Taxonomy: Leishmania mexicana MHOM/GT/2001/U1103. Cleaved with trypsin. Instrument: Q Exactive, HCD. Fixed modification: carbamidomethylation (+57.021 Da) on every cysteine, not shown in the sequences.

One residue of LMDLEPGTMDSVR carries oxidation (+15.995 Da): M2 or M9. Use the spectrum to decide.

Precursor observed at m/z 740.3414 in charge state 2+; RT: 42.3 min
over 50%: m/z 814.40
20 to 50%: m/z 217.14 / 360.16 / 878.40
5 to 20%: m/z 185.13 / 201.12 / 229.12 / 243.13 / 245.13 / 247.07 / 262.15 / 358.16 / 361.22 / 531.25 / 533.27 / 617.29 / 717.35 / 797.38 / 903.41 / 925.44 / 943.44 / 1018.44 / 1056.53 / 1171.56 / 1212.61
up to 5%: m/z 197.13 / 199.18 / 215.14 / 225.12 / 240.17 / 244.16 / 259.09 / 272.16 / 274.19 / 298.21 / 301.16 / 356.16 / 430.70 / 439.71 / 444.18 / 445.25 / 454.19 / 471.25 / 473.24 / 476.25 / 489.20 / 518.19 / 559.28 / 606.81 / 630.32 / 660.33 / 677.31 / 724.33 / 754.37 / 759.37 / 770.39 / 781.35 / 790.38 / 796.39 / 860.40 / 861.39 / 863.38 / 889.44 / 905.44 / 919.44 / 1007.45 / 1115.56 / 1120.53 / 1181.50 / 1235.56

The site is M9, and the peptide is written LMDLEPGTM[Oxidation]DSVR. The evidence from b2 at 245.13, b3 at 360.16 and y8 at 878.40 fits M9 and not M2.

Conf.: 99%
Explained peaks: 217.14: a2, 245.13: b2, 274.19: y2, 358.16: int. DLE, 360.16: b3, 361.22: y3, 430.70: y8-H2O²⁺, 439.71: y8²⁺, 445.25: a4, 473.24: b4, 476.25: y4, 489.20: int. MDLE, 518.19: int. PGTM[Oxidation]D, 559.28: y5-CH4SO, 660.33: y6-CH4SO, 717.35: y7-CH4SO, 724.33: y6, 781.35: y7, 814.40: y8-CH4SO, 860.40: y8-H2O, 878.40: y8, 943.44: y9-CH4SO, 1007.45: y9, 1056.53: y10-CH4SO, 1120.53: y10, 1171.56: y11-CH4SO, 1235.56: y11